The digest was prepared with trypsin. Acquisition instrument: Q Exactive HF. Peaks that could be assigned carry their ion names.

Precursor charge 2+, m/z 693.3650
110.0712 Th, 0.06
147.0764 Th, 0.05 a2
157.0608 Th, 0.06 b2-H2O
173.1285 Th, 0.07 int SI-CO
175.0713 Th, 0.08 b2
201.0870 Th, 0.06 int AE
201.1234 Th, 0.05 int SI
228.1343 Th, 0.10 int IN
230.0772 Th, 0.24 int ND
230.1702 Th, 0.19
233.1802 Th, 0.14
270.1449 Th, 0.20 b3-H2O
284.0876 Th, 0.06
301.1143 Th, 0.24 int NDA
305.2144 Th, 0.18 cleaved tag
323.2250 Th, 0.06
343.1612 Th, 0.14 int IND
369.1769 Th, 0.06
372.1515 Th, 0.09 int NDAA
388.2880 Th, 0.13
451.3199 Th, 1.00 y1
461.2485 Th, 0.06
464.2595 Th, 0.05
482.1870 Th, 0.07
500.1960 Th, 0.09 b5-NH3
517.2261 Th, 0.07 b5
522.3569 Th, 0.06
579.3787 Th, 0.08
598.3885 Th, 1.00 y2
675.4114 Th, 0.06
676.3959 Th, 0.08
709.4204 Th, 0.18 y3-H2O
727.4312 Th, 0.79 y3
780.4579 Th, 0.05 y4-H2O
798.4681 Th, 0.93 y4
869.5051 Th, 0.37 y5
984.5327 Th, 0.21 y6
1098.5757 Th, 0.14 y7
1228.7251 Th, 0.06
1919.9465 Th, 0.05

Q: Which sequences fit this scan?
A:
- SSINDAAEFK(+304.21), very high

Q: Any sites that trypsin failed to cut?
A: Zero missed sites.

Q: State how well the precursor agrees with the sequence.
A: The calculated m/z is 693.3652, so the error is -0.3 ppm.

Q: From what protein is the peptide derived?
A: Unconventional myosin-Id (Myo1d, Q63357), residues 239 to 248.